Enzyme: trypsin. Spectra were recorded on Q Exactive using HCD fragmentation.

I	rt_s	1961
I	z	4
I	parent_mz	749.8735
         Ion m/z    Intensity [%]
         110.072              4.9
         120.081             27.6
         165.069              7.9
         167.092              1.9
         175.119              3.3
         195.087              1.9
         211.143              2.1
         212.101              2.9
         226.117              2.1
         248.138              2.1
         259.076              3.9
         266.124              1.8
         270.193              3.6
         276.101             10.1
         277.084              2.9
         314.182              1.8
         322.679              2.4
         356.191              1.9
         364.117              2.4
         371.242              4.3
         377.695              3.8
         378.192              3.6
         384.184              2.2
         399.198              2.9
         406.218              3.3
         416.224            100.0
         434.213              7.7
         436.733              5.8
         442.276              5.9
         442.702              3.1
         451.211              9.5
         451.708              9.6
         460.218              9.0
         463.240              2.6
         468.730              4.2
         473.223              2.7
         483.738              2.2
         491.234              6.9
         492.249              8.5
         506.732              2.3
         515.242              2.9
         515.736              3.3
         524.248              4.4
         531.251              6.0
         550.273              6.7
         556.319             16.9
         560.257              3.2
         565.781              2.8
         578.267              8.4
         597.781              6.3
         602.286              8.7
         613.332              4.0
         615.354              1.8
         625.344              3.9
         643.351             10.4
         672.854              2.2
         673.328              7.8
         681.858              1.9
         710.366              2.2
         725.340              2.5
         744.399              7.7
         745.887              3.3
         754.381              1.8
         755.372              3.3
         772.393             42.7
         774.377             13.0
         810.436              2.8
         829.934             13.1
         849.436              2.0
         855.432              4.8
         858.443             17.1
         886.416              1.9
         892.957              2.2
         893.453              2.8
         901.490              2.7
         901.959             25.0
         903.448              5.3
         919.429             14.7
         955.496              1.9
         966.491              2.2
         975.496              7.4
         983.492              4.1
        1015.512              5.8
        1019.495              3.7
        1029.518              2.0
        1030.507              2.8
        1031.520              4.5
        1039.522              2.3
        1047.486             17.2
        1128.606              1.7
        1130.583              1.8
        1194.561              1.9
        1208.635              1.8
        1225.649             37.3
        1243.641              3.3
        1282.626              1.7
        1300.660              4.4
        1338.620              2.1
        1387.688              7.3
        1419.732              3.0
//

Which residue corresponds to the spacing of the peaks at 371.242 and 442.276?
The gap comes to 71.034. The residue that fits is alanine (A), residue mass 71.037.

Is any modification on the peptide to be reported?
Yes, as follows: oxidation on M8.

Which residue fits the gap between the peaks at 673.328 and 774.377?
The distance between the peaks is 101.049, which fits the residue mass of threonine (T), 101.048.

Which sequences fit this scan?
RITANSEM[Oxidation]QFSGPAAGHPLLQTAADPSGR (prob. 98%)

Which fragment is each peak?
110.072 is immonium H, 120.081 is immonium F, 167.092 is int GH-CO, 175.119 is y1, 195.087 is int GH, 211.143 is int PL, 226.117 is int GPA, 259.076 is int EM[Oxidation]-H2O, 266.124 is int AGH, 270.193 is b2, 276.101 is int M[Oxidation]Q, 277.084 is int EM[Oxidation], 364.117 is int SEM[Oxidation], 371.242 is b3, 377.695 is b7-H2O(2+), 399.198 is y4-NH3, 416.224 is y4, 434.213 is int PAAGH, 442.276 is b4, 451.211 is b8-H2O(2+), 451.708 is b8-NH3(2+), 460.218 is b8(2+), 515.242 is b9-H2O(2+), 515.736 is b9-NH3(2+), 524.248 is b9(2+), 531.251 is y5, 556.319 is b5, 597.781 is b10(2+), 602.286 is y6, 613.332 is y12(2+), 615.354 is a6, 625.344 is b6-H2O, 643.351 is b6, 672.854 is y13-H2O(2+), 673.328 is y7, 681.858 is y13(2+), 710.366 is y14(2+), 744.399 is a7, 745.887 is y15(2+), 754.381 is b7-H2O, 755.372 is b7-NH3, 772.393 is b7, 774.377 is y8, 829.934 is y17(2+), 849.436 is y18-H2O(2+), 855.432 is b8-CH4SO, 858.443 is y18(2+), 886.416 is b17(2+), 892.957 is y19-H2O(2+), 893.453 is y19-H2O(2+) iso1, 901.959 is y19(2+), 919.429 is b8, 966.491 is y20-H2O(2+), 975.496 is y20(2+), 983.492 is b9-CH4SO, 1015.512 is y10, 1019.495 is a9, 1039.522 is y21(2+), 1047.486 is b9, 1128.606 is y11, 1194.561 is b10, 1208.635 is y12-NH3, 1225.649 is y12, 1338.620 is b12, 1419.732 is y14

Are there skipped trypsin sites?
The sequence shows 1: after R1.